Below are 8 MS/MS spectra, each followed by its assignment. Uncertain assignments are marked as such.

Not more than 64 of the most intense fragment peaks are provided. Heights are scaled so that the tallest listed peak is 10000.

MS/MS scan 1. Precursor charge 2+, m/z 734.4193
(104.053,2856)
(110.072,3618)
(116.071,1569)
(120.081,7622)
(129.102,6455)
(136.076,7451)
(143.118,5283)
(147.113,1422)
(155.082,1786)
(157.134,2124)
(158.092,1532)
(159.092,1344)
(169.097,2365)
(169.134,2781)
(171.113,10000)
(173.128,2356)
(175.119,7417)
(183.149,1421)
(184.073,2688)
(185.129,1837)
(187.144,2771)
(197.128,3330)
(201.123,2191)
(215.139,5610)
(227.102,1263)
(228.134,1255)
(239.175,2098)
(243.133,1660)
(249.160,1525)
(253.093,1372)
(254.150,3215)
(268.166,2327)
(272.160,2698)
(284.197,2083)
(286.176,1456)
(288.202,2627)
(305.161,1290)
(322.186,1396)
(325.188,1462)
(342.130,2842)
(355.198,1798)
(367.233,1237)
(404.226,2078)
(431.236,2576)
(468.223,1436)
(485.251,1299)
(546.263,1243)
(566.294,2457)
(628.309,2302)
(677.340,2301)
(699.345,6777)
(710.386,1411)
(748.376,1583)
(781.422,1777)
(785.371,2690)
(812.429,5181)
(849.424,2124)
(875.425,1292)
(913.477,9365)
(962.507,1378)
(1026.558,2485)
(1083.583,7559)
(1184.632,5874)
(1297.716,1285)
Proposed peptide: VALTGLTIAE(+14.02)YFR
Probability correct: 90%
Close rivals: none in contention
Molecular formula: C69H110N16O19
Order not fixed by the main ion series: V1-A2
Peak assignments:
(104.053,2856) (n/a)
(110.072,3618) (n/a)
(116.071,1569) (n/a)
(120.081,7622) (F immonium)
(129.102,6455) (n/a)
(136.076,7451) (Y immonium)
(143.118,5283) (a2)
(147.113,1422) (n/a)
(155.082,1786) (n/a)
(157.134,2124) (internal AL-CO)
(158.092,1532) (y1-NH3)
(159.092,1344) (n/a)
(169.097,2365) (n/a)
(169.134,2781) (n/a)
(171.113,10000) (b2)
(173.128,2356) (n/a)
(175.119,7417) (y1)
(183.149,1421) (n/a)
(184.073,2688) (n/a)
(185.129,1837) (internal AL)
(187.144,2771) (internal LT-CO)
(197.128,3330) (internal LT-H2O)
(201.123,2191) (n/a)
(215.139,5610) (internal LT)
(227.102,1263) (n/a)
(228.134,1255) (n/a)
(239.175,2098) (n/a)
(243.133,1660) (n/a)
(249.160,1525) (n/a)
(253.093,1372) (n/a)
(254.150,3215) (internal LTG-H2O)
(268.166,2327) (internal ALT-H2O)
(272.160,2698) (internal LTG)
(284.197,2083) (b3)
(286.176,1456) (internal ALT)
(288.202,2627) (n/a)
(305.161,1290) (y2-NH3)
(322.186,1396) (y2)
(325.188,1462) (n/a)
(342.130,2842) (n/a)
(355.198,1798) (n/a)
(367.233,1237) (b4-H2O)
(404.226,2078) (n/a)
(431.236,2576) (n/a)
(468.223,1436) (y3-NH3)
(485.251,1299) (y3)
(546.263,1243) (n/a)
(566.294,2457) (n/a)
(628.309,2302) (y4)
(677.340,2301) (n/a)
(699.345,6777) (y5)
(710.386,1411) (n/a)
(748.376,1583) (n/a)
(781.422,1777) (n/a)
(785.371,2690) (n/a)
(812.429,5181) (y6)
(849.424,2124) (n/a)
(875.425,1292) (n/a)
(913.477,9365) (y7)
(962.507,1378) (n/a)
(1026.558,2485) (y8)
(1083.583,7559) (y9)
(1184.632,5874) (y10)
(1297.716,1285) (y11)

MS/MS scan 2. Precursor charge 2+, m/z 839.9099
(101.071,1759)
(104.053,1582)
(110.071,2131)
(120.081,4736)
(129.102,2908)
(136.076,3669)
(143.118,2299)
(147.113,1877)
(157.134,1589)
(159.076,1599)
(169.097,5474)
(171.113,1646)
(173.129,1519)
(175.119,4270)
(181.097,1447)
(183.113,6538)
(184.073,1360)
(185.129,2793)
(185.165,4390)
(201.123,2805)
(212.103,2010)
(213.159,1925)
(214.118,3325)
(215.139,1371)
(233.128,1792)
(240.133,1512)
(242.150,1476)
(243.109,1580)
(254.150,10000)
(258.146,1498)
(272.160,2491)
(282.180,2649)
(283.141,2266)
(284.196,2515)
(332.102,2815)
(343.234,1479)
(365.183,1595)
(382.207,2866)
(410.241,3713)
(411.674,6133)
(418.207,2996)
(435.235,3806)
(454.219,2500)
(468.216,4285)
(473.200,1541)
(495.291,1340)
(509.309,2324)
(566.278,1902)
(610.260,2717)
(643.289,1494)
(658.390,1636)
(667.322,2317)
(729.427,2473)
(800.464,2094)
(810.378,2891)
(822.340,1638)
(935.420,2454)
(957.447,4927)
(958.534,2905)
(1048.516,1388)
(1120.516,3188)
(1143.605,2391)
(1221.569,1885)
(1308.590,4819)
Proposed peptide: ISAVSTYFE(+14.02)TMPYR
Probability correct: 90%
Close rivals: none in contention
Molecular formula: C77H115N17O23S
Order not fixed by the main ion series: I1-S2, P12-Y13
Peak assignments:
(101.071,1759) (n/a)
(104.053,1582) (M immonium)
(110.071,2131) (n/a)
(120.081,4736) (F immonium)
(129.102,2908) (n/a)
(136.076,3669) (Y immonium)
(143.118,2299) (n/a)
(147.113,1877) (n/a)
(157.134,1589) (n/a)
(159.076,1599) (n/a)
(169.097,5474) (n/a)
(171.113,1646) (n/a)
(173.129,1519) (a2)
(175.119,4270) (y1)
(181.097,1447) (n/a)
(183.113,6538) (b2-H2O)
(184.073,1360) (n/a)
(185.129,2793) (n/a)
(185.165,4390) (n/a)
(201.123,2805) (b2)
(212.103,2010) (n/a)
(213.159,1925) (n/a)
(214.118,3325) (n/a)
(215.139,1371) (n/a)
(233.128,1792) (n/a)
(240.133,1512) (internal SAV-H2O)
(242.150,1476) (n/a)
(243.109,1580) (n/a)
(254.150,10000) (b3-H2O)
(258.146,1498) (internal SAV)
(272.160,2491) (b3)
(282.180,2649) (n/a)
(283.141,2266) (n/a)
(284.196,2515) (n/a)
(332.102,2815) (n/a)
(343.234,1479) (n/a)
(365.183,1595) (n/a)
(382.207,2866) (n/a)
(410.241,3713) (n/a)
(411.674,6133) (n/a)
(418.207,2996) (y3-NH3)
(435.235,3806) (y3)
(454.219,2500) (n/a)
(468.216,4285) (n/a)
(473.200,1541) (n/a)
(495.291,1340) (n/a)
(509.309,2324) (n/a)
(566.278,1902) (y4)
(610.260,2717) (n/a)
(643.289,1494) (n/a)
(658.390,1636) (n/a)
(667.322,2317) (y5)
(729.427,2473) (n/a)
(800.464,2094) (n/a)
(810.378,2891) (y6)
(822.340,1638) (n/a)
(935.420,2454) (n/a)
(957.447,4927) (y7)
(958.534,2905) (n/a)
(1048.516,1388) (n/a)
(1120.516,3188) (y8)
(1143.605,2391) (n/a)
(1221.569,1885) (y9)
(1308.590,4819) (y10)

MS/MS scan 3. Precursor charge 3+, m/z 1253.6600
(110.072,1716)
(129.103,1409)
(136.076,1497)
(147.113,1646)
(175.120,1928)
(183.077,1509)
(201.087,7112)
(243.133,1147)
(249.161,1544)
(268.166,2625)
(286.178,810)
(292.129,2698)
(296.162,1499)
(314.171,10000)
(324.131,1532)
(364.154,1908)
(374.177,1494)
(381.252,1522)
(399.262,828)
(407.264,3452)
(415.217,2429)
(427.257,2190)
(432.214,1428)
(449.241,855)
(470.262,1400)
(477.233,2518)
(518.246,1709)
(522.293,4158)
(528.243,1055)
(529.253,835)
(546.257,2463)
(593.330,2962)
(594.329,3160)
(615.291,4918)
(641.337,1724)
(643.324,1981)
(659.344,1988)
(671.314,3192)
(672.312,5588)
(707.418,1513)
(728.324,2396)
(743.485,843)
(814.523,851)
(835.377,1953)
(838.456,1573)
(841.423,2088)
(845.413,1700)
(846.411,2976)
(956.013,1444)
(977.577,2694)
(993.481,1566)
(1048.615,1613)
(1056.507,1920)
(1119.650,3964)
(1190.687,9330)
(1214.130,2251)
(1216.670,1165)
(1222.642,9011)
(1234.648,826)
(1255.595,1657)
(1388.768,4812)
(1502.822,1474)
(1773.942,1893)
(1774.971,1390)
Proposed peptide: EAIIYPLTMPQLYSHGGTLLSAPSGVLLYGPPGC(+57.02)GK as its M+1 isotope
Probability correct: 60%
Close rivals: none in contention
Peak assignments:
(110.072,1716) (H immonium)
(129.103,1409) (y1-H2O)
(136.076,1497) (Y immonium)
(147.113,1646) (y1)
(175.120,1928) (n/a)
(183.077,1509) (b2-H2O)
(201.087,7112) (b2)
(243.133,1147) (n/a)
(249.161,1544) (n/a)
(268.166,2625) (n/a)
(286.178,810) (a3)
(292.129,2698) (n/a)
(296.162,1499) (b3-H2O)
(314.171,10000) (b3)
(324.131,1532) (n/a)
(364.154,1908) (n/a)
(374.177,1494) (n/a)
(381.252,1522) (n/a)
(399.262,828) (a4)
(407.264,3452) (n/a)
(415.217,2429) (n/a)
(427.257,2190) (b4)
(432.214,1428) (n/a)
(449.241,855) (n/a)
(470.262,1400) (n/a)
(477.233,2518) (n/a)
(518.246,1709) (n/a)
(522.293,4158) (n/a)
(528.243,1055) (n/a)
(529.253,835) (n/a)
(546.257,2463) (n/a)
(593.330,2962) (n/a)
(594.329,3160) (n/a)
(615.291,4918) (y6)
(641.337,1724) (n/a)
(643.324,1981) (n/a)
(659.344,1988) (n/a)
(671.314,3192) (n/a)
(672.312,5588) (y7)
(707.418,1513) (n/a)
(728.324,2396) (n/a)
(743.485,843) (n/a)
(814.523,851) (n/a)
(835.377,1953) (y8)
(838.456,1573) (n/a)
(841.423,2088) (n/a)
(845.413,1700) (n/a)
(846.411,2976) (n/a)
(956.013,1444) (n/a)
(977.577,2694) (n/a)
(993.481,1566) (n/a)
(1048.615,1613) (n/a)
(1056.507,1920) (n/a)
(1119.650,3964) (n/a)
(1190.687,9330) (n/a)
(1214.130,2251) (n/a)
(1216.670,1165) (n/a)
(1222.642,9011) (n/a)
(1234.648,826) (n/a)
(1255.595,1657) (n/a)
(1388.768,4812) (n/a)
(1502.822,1474) (n/a)
(1773.942,1893) (n/a)
(1774.971,1390) (n/a)

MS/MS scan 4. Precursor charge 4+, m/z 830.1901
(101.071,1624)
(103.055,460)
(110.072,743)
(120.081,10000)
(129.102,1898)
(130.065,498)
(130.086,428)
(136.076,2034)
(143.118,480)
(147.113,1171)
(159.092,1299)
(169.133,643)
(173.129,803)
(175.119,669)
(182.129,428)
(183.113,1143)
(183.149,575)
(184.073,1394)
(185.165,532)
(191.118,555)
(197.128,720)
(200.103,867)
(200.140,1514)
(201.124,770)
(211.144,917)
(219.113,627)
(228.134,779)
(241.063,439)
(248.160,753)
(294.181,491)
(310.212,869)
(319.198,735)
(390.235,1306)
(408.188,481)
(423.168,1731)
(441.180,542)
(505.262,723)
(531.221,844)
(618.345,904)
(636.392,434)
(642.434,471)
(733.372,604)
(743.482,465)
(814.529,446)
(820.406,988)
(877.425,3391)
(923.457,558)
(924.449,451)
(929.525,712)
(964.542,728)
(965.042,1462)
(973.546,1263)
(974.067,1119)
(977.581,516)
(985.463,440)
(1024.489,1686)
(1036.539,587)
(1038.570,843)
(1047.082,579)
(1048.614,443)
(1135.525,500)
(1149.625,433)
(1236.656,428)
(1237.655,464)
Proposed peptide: QVAGSLKLFLAQYREVAAFAQFGSDLDAATK as its M+2 isotope
Probability correct: 85%
Close rivals: none in contention
Molecular formula: C151H235N39O45
Order not fixed by the main ion series: Q1-V2, A3-A18, A20-Q21
Peak assignments:
(101.071,1624) (a1)
(103.055,460) (n/a)
(110.072,743) (n/a)
(120.081,10000) (F immonium)
(129.102,1898) (y1-H2O)
(130.065,498) (n/a)
(130.086,428) (y1-NH3)
(136.076,2034) (Y immonium)
(143.118,480) (n/a)
(147.113,1171) (y1)
(159.092,1299) (n/a)
(169.133,643) (n/a)
(173.129,803) (internal SL-CO)
(175.119,669) (n/a)
(182.129,428) (n/a)
(183.113,1143) (internal SL-H2O)
(183.149,575) (n/a)
(184.073,1394) (n/a)
(185.165,532) (n/a)
(191.118,555) (internal AF-CO)
(197.128,720) (n/a)
(200.103,867) (internal AQ)
(200.140,1514) (a2)
(201.124,770) (internal SL)
(211.144,917) (n/a)
(219.113,627) (internal AF)
(228.134,779) (b2)
(241.063,439) (n/a)
(248.160,753) (y2)
(294.181,491) (n/a)
(310.212,869) (n/a)
(319.198,735) (y3)
(390.235,1306) (y4)
(408.188,481) (n/a)
(423.168,1731) (n/a)
(441.180,542) (n/a)
(505.262,723) (y5)
(531.221,844) (n/a)
(618.345,904) (y6)
(636.392,434) (n/a)
(642.434,471) (n/a)
(733.372,604) (y7)
(743.482,465) (n/a)
(814.529,446) (n/a)
(820.406,988) (y8)
(877.425,3391) (y9)
(923.457,558) (n/a)
(924.449,451) (n/a)
(929.525,712) (n/a)
(964.542,728) (b18-H2O++)
(965.042,1462) (b18-H2O++ isotope)
(973.546,1263) (b18++)
(974.067,1119) (n/a)
(977.581,516) (n/a)
(985.463,440) (n/a)
(1024.489,1686) (y10)
(1036.539,587) (n/a)
(1038.570,843) (b19-NH3++)
(1047.082,579) (b19++)
(1048.614,443) (n/a)
(1135.525,500) (y11-NH3)
(1149.625,433) (n/a)
(1236.656,428) (n/a)
(1237.655,464) (n/a)

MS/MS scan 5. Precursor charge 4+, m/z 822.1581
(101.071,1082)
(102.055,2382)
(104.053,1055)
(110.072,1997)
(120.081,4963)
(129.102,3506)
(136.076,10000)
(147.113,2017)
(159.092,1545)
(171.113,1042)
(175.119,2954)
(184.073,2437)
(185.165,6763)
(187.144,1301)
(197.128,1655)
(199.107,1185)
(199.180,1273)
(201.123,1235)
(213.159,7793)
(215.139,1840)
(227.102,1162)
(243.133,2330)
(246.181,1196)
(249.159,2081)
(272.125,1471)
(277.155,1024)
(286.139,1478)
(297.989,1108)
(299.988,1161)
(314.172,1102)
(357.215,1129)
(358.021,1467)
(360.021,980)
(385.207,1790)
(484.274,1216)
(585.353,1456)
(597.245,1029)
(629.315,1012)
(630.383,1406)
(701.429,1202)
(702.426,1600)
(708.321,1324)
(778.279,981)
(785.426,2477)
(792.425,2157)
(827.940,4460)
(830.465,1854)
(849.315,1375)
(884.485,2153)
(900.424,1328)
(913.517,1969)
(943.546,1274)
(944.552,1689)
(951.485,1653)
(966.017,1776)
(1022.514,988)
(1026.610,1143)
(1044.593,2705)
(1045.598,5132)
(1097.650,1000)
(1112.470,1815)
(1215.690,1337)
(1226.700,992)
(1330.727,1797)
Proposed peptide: KSREPEC(+57.02)VSLAWSADGQTLFAGYTDNIIR as its M+1 isotope
Probability correct: 60%
Close rivals: none in contention
Peak assignments:
(101.071,1082) (Q immonium)
(102.055,2382) (E immonium)
(104.053,1055) (n/a)
(110.072,1997) (n/a)
(120.081,4963) (F immonium)
(129.102,3506) (n/a)
(136.076,10000) (Y immonium)
(147.113,2017) (n/a)
(159.092,1545) (W immonium)
(171.113,1042) (n/a)
(175.119,2954) (y1)
(184.073,2437) (n/a)
(185.165,6763) (n/a)
(187.144,1301) (n/a)
(197.128,1655) (n/a)
(199.107,1185) (b2-NH3)
(199.180,1273) (n/a)
(201.123,1235) (n/a)
(213.159,7793) (n/a)
(215.139,1840) (n/a)
(227.102,1162) (n/a)
(243.133,2330) (b6+++)
(246.181,1196) (n/a)
(249.159,2081) (n/a)
(272.125,1471) (n/a)
(277.155,1024) (n/a)
(286.139,1478) (n/a)
(297.989,1108) (n/a)
(299.988,1161) (n/a)
(314.172,1102) (n/a)
(357.215,1129) (n/a)
(358.021,1467) (n/a)
(360.021,980) (n/a)
(385.207,1790) (n/a)
(484.274,1216) (n/a)
(585.353,1456) (n/a)
(597.245,1029) (n/a)
(629.315,1012) (b11++)
(630.383,1406) (n/a)
(701.429,1202) (n/a)
(702.426,1600) (n/a)
(708.321,1324) (n/a)
(778.279,981) (n/a)
(785.426,2477) (n/a)
(792.425,2157) (n/a)
(827.940,4460) (n/a)
(830.465,1854) (n/a)
(849.315,1375) (n/a)
(884.485,2153) (n/a)
(900.424,1328) (n/a)
(913.517,1969) (n/a)
(943.546,1274) (n/a)
(944.552,1689) (n/a)
(951.485,1653) (y8)
(966.017,1776) (n/a)
(1022.514,988) (y9)
(1026.610,1143) (n/a)
(1044.593,2705) (n/a)
(1045.598,5132) (n/a)
(1097.650,1000) (n/a)
(1112.470,1815) (n/a)
(1215.690,1337) (n/a)
(1226.700,992) (n/a)
(1330.727,1797) (n/a)

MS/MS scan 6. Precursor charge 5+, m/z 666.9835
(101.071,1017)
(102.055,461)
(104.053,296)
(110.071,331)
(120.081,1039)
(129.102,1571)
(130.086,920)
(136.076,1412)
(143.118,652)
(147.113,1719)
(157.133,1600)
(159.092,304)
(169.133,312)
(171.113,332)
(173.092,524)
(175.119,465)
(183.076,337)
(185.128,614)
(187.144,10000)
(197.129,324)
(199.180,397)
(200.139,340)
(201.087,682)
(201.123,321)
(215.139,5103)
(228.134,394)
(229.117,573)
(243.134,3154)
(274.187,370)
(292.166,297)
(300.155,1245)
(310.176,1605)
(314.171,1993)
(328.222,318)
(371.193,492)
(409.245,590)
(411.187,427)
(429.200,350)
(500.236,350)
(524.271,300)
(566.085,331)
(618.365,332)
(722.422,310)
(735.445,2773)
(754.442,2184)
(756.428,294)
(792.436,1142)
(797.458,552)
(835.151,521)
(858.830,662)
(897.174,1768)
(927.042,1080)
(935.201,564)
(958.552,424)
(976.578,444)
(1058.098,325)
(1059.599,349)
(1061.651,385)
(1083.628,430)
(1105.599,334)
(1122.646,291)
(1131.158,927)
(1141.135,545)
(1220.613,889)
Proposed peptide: TLLEAIDAIEPPKRPTDKPLRLPLQDVYK as its M+1 isotope
Probability correct: 40%
Close rivals: none in contention
Peak assignments:
(101.071,1017) (Q immonium)
(102.055,461) (E immonium)
(104.053,296) (n/a)
(110.071,331) (n/a)
(120.081,1039) (n/a)
(129.102,1571) (y1-H2O)
(130.086,920) (y1-NH3)
(136.076,1412) (Y immonium)
(143.118,652) (n/a)
(147.113,1719) (y1)
(157.133,1600) (internal AI-CO)
(159.092,304) (n/a)
(169.133,312) (n/a)
(171.113,332) (n/a)
(173.092,524) (internal EA-CO)
(175.119,465) (n/a)
(183.076,337) (internal EA-H2O)
(185.128,614) (internal AI)
(187.144,10000) (a2)
(197.129,324) (b2-H2O)
(199.180,397) (n/a)
(200.139,340) (n/a)
(201.087,682) (internal EA)
(201.123,321) (internal ID-CO)
(215.139,5103) (b2)
(228.134,394) (n/a)
(229.117,573) (internal ID)
(243.134,3154) (internal LE)
(274.187,370) (n/a)
(292.166,297) (y2-H2O)
(300.155,1245) (internal AID)
(310.176,1605) (y2)
(314.171,1993) (internal LEA)
(328.222,318) (b3)
(371.193,492) (internal AIDA)
(409.245,590) (y3)
(411.187,427) (n/a)
(429.200,350) (internal EAID)
(500.236,350) (n/a)
(524.271,300) (y4)
(566.085,331) (n/a)
(618.365,332) (n/a)
(722.422,310) (n/a)
(735.445,2773) (y12++)
(754.442,2184) (y19+++)
(756.428,294) (n/a)
(792.436,1142) (n/a)
(797.458,552) (y20+++)
(835.151,521) (y21+++)
(858.830,662) (y22+++)
(897.174,1768) (y23+++)
(927.042,1080) (n/a)
(935.201,564) (n/a)
(958.552,424) (y25+++)
(976.578,444) (n/a)
(1058.098,325) (n/a)
(1059.599,349) (n/a)
(1061.651,385) (n/a)
(1083.628,430) (n/a)
(1105.599,334) (n/a)
(1122.646,291) (y19-NH3++)
(1131.158,927) (y19++)
(1141.135,545) (n/a)
(1220.613,889) (n/a)

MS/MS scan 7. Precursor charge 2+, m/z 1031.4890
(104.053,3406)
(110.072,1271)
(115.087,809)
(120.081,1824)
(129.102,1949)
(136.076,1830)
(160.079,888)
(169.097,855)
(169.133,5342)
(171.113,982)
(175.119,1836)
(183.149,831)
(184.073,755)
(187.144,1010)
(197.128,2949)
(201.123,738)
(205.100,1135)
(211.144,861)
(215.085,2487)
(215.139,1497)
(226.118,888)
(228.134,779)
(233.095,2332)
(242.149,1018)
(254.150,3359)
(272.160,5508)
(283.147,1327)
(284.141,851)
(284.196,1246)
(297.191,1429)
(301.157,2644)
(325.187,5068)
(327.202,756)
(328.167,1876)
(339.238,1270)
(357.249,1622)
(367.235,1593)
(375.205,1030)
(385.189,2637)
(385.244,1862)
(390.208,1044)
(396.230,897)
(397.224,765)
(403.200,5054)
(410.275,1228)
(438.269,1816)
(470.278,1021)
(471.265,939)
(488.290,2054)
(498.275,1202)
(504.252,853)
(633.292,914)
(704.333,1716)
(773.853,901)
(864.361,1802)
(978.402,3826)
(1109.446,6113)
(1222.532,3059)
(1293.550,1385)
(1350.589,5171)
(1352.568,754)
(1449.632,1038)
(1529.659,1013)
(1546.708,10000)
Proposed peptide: no peptide assigned

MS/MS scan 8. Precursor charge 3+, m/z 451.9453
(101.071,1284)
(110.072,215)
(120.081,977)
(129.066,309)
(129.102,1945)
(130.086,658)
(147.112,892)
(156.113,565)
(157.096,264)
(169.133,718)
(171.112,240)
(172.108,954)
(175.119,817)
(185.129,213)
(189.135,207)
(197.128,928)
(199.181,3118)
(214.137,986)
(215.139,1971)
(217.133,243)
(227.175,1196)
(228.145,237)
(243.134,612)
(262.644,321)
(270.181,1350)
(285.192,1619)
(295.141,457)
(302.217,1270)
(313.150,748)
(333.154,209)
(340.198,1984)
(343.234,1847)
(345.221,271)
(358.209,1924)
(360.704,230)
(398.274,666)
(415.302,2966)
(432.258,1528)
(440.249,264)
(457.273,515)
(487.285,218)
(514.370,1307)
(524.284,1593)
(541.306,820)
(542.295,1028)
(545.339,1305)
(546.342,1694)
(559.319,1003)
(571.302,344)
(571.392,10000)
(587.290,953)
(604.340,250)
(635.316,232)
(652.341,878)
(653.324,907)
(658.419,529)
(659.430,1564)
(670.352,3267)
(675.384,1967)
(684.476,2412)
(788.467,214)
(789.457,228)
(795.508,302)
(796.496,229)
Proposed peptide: KGATPSQIGVILR(+14.02)
Probability correct: 90%
Close rivals: none in contention
Molecular formula: C60H108N18O17
Order not fixed by the main ion series: K1-T4, P5-S6
Peak assignments:
(101.071,1284) (Q immonium)
(110.072,215) (n/a)
(120.081,977) (b3-H2O++)
(129.066,309) (internal GA)
(129.102,1945) (internal GV-CO)
(130.086,658) (n/a)
(147.112,892) (n/a)
(156.113,565) (n/a)
(157.096,264) (internal GV)
(169.133,718) (n/a)
(171.112,240) (internal IG)
(172.108,954) (y1-NH3)
(175.119,817) (n/a)
(185.129,213) (n/a)
(189.135,207) (y1)
(197.128,928) (n/a)
(199.181,3118) (internal IL-CO)
(214.137,986) (n/a)
(215.139,1971) (n/a)
(217.133,243) (n/a)
(227.175,1196) (internal IL)
(228.145,237) (n/a)
(243.134,612) (n/a)
(262.644,321) (b6-H2O++)
(270.181,1350) (internal IGV)
(285.192,1619) (y2-NH3)
(295.141,457) (internal PSQ-H2O)
(302.217,1270) (y2)
(313.150,748) (internal PSQ)
(333.154,209) (n/a)
(340.198,1984) (b4-H2O)
(343.234,1847) (n/a)
(345.221,271) (n/a)
(358.209,1924) (b4)
(360.704,230) (n/a)
(398.274,666) (y3-NH3)
(415.302,2966) (y3)
(432.258,1528) (n/a)
(440.249,264) (n/a)
(457.273,515) (n/a)
(487.285,218) (n/a)
(514.370,1307) (y4)
(524.284,1593) (b6-H2O)
(541.306,820) (n/a)
(542.295,1028) (b6)
(545.339,1305) (n/a)
(546.342,1694) (n/a)
(559.319,1003) (n/a)
(571.302,344) (n/a)
(571.392,10000) (y5)
(587.290,953) (n/a)
(604.340,250) (n/a)
(635.316,232) (n/a)
(652.341,878) (b7-H2O)
(653.324,907) (b7-NH3)
(658.419,529) (n/a)
(659.430,1564) (n/a)
(670.352,3267) (b7)
(675.384,1967) (n/a)
(684.476,2412) (y6)
(788.467,214) (n/a)
(789.457,228) (n/a)
(795.508,302) (y7-NH3)
(796.496,229) (n/a)

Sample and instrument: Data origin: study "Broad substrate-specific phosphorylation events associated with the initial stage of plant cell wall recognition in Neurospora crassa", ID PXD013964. This one is from Neurospora crassa. Conditions of this sample: strain: FGSC 2489; genotype: wild type; medium: Vogel's salts, pre-grown on 2% sucrose; treatment: glucomannodextrins; dose: 2 mM; time: 2 minute. Proteolysis was carried out with trypsin. Data were collected on Q Exactive.